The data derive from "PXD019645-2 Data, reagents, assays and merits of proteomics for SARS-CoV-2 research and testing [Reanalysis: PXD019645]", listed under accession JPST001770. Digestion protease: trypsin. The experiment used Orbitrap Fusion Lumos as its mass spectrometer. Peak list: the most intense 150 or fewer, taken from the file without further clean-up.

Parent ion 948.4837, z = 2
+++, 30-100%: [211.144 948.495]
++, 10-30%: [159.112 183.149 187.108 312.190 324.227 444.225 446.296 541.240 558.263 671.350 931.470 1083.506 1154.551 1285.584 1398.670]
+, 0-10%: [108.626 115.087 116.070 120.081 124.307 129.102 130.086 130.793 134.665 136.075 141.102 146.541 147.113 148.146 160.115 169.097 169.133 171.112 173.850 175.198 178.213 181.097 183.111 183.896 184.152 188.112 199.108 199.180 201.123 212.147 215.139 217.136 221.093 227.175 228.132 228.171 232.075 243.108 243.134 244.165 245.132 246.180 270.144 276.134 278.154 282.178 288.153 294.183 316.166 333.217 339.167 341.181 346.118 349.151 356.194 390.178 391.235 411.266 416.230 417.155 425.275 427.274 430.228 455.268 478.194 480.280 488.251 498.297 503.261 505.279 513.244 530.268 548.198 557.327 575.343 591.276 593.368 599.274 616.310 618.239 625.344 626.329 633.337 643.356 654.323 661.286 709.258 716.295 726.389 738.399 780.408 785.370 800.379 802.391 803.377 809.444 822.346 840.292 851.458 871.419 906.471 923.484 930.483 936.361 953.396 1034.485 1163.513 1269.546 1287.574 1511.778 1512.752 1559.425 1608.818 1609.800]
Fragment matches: 147.11 = y1 +K, 246.18 = y2 +V, 333.22 = y3 +S, 446.30 = y4 +L, 575.34 = y5 +E, 738.40 = y6 +Y, 809.44 = y7 +A, 923.48 = y8 +N, 1083.51 = y9 +C(+57.02), 1154.55 = y10 +A, 1285.58 = y11 +M, 1398.67 = y12 +L, 1511.78 = y13 +L, 1608.82 = y14 +P, 187.11 = b2 +SV, 288.15 = b3 +T, 498.30 = b5 +PL, 129.10 = y1-H2O, 130.09 = y1-NH3, 228.17 = y2-H2O, 557.33 = y5-H2O, 906.47 = y8-NH3, 169.10 = b2-H2O, 270.14 = b3-H2O, 480.28 = b5-H2O, 593.37 = b6-H2O, 159.11 = a2, 294.18 = internal-TPL-H2O, 312.19 = internal-TPL, 316.17 = internal-LMA, 324.23 = internal-PLL, 346.12 = internal-AC(+57.02)N, 349.15 = internal-NAY, 417.16 = internal-AC(+57.02)NA, 425.28 = internal-TPLL, 455.27 = internal-PLLM, 478.19 = internal-NAYE, 136.08 = immonium Y, 160.12 = a2 iso1, 188.11 = b2 iso1
Proposed sequence: SVTPLLMAC(+57.02)NAYELSVK (99%)
Chemical formula: C83H138N20O26S2
Calculated monoisotopic mass: 1894.9533 Da
Mass error: -0.2 ppm
Backbone bonds with an ion: 15 of 16
Neutral mass: 1894.953 Da